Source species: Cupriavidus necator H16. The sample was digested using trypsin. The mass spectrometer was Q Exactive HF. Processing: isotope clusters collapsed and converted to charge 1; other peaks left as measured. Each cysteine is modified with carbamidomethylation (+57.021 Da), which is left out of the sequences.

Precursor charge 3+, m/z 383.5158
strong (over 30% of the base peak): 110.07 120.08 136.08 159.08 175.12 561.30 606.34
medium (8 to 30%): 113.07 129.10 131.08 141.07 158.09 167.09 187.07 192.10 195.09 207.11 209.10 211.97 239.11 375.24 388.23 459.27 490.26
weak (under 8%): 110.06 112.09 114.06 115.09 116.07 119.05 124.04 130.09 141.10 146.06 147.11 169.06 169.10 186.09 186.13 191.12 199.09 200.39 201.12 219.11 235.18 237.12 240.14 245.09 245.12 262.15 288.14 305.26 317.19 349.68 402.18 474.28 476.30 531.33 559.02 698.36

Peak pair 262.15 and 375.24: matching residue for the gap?
The match is leucine or isoleucine (L/I): gap 113.09, residue mass 113.08.

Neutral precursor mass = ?
That works out to 1147.526 Da: (m/z − 1.00728) × 3.

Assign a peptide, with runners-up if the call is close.
DAYTHADLSR - confident, 99%

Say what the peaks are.
136.08 imm Y, 159.08 a2, 110.07 imm H, 561.30 y5, 175.12 y1, 375.24 y3, 187.07 b2, 490.26 y4, 239.11 int TH, 158.09 y1-NH3, 209.10 int HA, 262.15 y2, 169.06 b2-H2O, 698.36 y6, 349.68 y6^2, 245.12 y2-NH3, 237.12 y4-NH3^2, 402.18 int YTH, 112.09 imm R-NH3, 201.12 int LS

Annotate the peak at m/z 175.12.
Peak at m/z 175.12, assigned y1: the last residue (R), charge 1+.

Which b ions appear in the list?
b2.